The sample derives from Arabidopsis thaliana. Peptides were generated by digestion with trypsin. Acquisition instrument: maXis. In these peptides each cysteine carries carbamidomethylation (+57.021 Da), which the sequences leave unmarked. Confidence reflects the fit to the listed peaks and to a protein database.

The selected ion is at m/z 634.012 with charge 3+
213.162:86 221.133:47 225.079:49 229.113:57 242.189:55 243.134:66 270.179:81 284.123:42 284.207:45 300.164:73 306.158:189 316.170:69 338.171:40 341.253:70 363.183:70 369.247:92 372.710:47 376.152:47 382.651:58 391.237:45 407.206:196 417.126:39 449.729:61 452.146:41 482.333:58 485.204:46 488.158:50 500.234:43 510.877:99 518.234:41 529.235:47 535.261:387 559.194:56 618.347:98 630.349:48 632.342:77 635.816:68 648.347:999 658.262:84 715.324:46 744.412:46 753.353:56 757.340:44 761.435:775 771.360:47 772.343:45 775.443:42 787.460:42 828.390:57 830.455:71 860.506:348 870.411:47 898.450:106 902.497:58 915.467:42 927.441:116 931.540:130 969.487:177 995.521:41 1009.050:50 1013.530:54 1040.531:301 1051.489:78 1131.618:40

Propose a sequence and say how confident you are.
VIGVLN[Deamidated]GDEAAVILQTMR 0.95

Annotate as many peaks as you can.
b2 (213.162) | a3 (242.189) | b3 (270.179) | y2 (306.158) | y5-NH3++ (316.170) | a4 (341.253) | b4 (369.247) | y6-NH3++ (372.710) | y3 (407.206) | internal N[Deamidated]GDE (417.126) | b5 (482.333) | y4-NH3 (518.234) | y4 (535.261) | y5-H2O (630.349) | y5 (648.347) | y6-NH3 (744.412) | y6 (761.435) | y7 (860.506) | b9 (898.450) | y8 (931.540) | b10 (969.487) | b11 (1040.531) | y10 (1131.618)

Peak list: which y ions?
y2, y3, y4, y5, y6, y7, y8 and y10.

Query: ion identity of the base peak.
m/z 648.347 is assigned as y5, that is, the last 5 residues (LQTMR), charge 1+.

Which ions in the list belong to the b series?
b2, b3, b4, b5, b9, b10 and b11.